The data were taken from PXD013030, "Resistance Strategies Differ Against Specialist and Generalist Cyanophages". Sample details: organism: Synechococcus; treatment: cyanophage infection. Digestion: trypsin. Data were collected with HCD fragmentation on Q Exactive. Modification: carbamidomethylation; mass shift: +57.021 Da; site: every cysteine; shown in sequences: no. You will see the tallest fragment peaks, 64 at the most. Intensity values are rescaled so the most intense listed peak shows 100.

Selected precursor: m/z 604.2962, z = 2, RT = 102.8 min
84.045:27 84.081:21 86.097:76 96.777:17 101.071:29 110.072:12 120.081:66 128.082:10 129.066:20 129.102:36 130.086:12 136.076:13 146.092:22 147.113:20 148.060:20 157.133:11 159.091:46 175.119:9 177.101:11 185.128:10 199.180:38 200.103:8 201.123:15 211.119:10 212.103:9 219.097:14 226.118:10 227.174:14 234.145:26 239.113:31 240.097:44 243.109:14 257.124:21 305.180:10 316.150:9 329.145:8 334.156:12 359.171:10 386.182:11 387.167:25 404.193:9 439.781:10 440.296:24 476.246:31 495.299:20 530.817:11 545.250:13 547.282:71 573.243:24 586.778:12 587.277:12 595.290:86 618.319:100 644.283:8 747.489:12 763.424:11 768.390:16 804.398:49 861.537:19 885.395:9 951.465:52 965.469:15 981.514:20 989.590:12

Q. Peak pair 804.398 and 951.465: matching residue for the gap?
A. Gap 147.067: phenylalanine (F), residue mass 147.068.

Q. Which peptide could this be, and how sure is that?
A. QQFWAAGNASK
Estimated probability: 0.99
Runners-up: -

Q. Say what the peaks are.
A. 618.32 [y_7] | 595.29 [parent-H2O++] | 547.28 [y_6] | 120.08 [imm(F)] | 951.47 [y_9] | 804.40 [y_8] | 159.09 [imm(W)] | 240.10 [b_2-NH3] | 129.10 [y_1-H2O] | 476.25 [y_5] | 239.11 [b_2-H2O] | 101.07 [a_1] | 84.05 [imm(Q-NH3)] | 234.15 [y_2] | 387.17 [b_3-NH3] | 573.24 [b_4-NH3] | 257.12 [b_2] | 84.08 [imm(K-NH3)] | 129.07 [AG internal] | 147.11 [y_1] | 243.11 [AGN internal] | 334.16 [FW internal] | 130.09 [y_1-NH3] | 386.18 [b_3-H2O] | 305.18 [y_3] | 885.40 [b_8-H2O] | 404.19 [b_3] | 200.10 [AAG internal] | 644.28 [b_5-NH3]

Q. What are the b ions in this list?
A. b2 and b3.

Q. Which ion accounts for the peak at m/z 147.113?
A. m/z 147.113 corresponds to y_1, i.e. the last residue (K), charge 1+.